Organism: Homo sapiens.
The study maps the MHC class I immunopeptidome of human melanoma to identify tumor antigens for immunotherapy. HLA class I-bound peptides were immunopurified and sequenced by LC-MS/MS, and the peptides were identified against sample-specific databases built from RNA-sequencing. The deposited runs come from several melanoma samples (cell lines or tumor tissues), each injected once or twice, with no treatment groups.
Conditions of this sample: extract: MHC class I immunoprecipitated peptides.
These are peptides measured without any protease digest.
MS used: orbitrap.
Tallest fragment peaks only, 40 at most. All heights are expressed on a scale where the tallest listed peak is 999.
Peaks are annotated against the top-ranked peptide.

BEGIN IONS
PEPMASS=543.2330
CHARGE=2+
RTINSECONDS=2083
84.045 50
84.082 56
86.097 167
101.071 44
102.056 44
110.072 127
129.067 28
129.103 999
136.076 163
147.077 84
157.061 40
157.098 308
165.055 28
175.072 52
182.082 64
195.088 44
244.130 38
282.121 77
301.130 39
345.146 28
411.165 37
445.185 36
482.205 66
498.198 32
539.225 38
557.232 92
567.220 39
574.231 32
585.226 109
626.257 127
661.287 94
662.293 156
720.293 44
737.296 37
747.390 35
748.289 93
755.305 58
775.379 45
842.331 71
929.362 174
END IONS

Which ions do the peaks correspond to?
84.045 -> E-H2O immonium, 102.056 -> E immonium, 110.072 -> H immonium, 129.103 -> a2, 136.076 -> Y immonium, 147.077 -> internal SS-CO, 157.061 -> internal SS-H2O, 157.098 -> b2, 175.072 -> internal SS, 182.082 -> y1, 195.088 -> internal GH, 244.130 -> b3, 282.121 -> internal SGH, 301.130 -> internal HY, 345.146 -> y2, 411.165 -> internal ESGH, 445.185 -> internal SGHY, 482.205 -> y3, 539.225 -> y4, 626.257 -> y5, 737.296 -> y6-H2O, 755.305 -> y6, 842.331 -> y7, 929.362 -> y8

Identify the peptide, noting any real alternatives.
GVSSESGHYY
Chance of being right: 99%

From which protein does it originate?
Ubiquitin carboxyl-terminal hydrolase 35 (USP35, Q9P2H5), residues 855 to 864.

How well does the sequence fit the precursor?
The error is +4.9 ppm relative to the theoretical m/z of 543.2304.